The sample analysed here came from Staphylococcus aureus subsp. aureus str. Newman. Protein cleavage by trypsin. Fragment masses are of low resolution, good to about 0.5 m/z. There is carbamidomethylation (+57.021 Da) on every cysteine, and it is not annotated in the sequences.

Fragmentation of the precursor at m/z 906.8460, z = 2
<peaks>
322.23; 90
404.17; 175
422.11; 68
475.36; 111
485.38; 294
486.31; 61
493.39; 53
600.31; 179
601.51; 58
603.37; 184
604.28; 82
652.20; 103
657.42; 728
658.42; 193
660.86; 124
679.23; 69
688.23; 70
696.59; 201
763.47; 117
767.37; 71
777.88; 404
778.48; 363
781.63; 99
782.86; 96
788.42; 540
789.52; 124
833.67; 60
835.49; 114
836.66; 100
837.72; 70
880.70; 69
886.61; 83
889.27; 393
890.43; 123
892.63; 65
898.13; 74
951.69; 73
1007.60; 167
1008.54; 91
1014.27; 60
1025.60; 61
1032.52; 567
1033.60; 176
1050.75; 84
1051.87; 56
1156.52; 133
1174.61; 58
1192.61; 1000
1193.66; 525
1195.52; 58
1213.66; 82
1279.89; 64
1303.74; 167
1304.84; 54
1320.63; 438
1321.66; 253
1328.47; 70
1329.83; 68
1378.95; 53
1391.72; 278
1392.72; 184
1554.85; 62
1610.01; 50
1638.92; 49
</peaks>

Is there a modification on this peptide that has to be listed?
None.

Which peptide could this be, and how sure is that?
#1 EEYAQCEDMGDYFR, probability 99%

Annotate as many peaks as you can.
322.23 -> y2, 404.17 -> b3-H2O, 475.36 -> b4-H2O, 485.38 -> y3, 486.31 -> y3 M+1, 493.39 -> b4, 600.31 -> y4, 603.37 -> b5-H2O, 657.42 -> y5, 658.42 -> y5 M+1, 660.86 -> y10^2, 696.59 -> y11^2, 763.47 -> b6-H2O, 777.88 -> y12^2, 788.42 -> y6, 789.52 -> y6 M+1, 898.13 -> p-H2O^2, 1007.60 -> b8-H2O, 1008.54 -> b8-H2O M+1, 1025.60 -> b8, 1032.52 -> y8, 1033.60 -> y8 M+1, 1156.52 -> b9, 1174.61 -> y9-H2O, 1192.61 -> y9, 1193.66 -> y9 M+1, 1195.52 -> b10-H2O, 1213.66 -> b10, 1320.63 -> y10, 1321.66 -> y10 M+1, 1328.47 -> b11, 1391.72 -> y11, 1392.72 -> y11 M+1, 1554.85 -> y12

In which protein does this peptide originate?
UDP-glucose 4-epimerase (capE, A0A0H3K6B9), residues 267 to 280.

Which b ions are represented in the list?
b4, b8, b9, b10 and b11.